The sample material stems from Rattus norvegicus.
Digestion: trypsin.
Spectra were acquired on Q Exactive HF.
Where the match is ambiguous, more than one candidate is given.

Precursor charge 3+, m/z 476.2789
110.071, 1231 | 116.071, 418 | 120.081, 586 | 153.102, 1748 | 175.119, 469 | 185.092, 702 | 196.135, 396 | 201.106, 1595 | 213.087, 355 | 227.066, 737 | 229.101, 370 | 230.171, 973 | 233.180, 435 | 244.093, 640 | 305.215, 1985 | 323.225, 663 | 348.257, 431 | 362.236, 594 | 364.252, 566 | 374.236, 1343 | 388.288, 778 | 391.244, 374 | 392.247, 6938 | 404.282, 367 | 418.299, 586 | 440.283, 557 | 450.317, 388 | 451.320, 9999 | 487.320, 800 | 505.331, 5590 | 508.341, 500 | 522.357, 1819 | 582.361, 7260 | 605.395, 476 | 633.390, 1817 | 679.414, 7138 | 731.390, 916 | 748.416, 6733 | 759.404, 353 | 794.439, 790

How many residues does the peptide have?
7 residues in total.

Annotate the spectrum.
451.320 = y1 +K(+304.21) | 582.361 = y2 +M | 679.414 = y3 +P | 794.439 = y4 +D | 392.247 = b1 +(+304.21)-S | 505.331 = b2 +L | 633.390 = b3 +Q | 748.416 = b4 +D | 487.320 = b2-H2O | 731.390 = b4-NH3 | 364.252 = a1 | 605.395 = a3 | 185.092 = DP-CO internal | 201.106 = PM-CO internal | 213.087 = DP internal | 229.101 = PM internal | 244.093 = QD internal | 305.215 = tag ion

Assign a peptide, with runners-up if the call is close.
1. (+304.21)-SLQDPMK(+304.21) (prob. 99%)

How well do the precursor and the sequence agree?
Calc. m/z 476.2788, error +0.1 ppm.

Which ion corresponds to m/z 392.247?
m/z 392.247 represents b1, namely the first residue (S), charge 1+.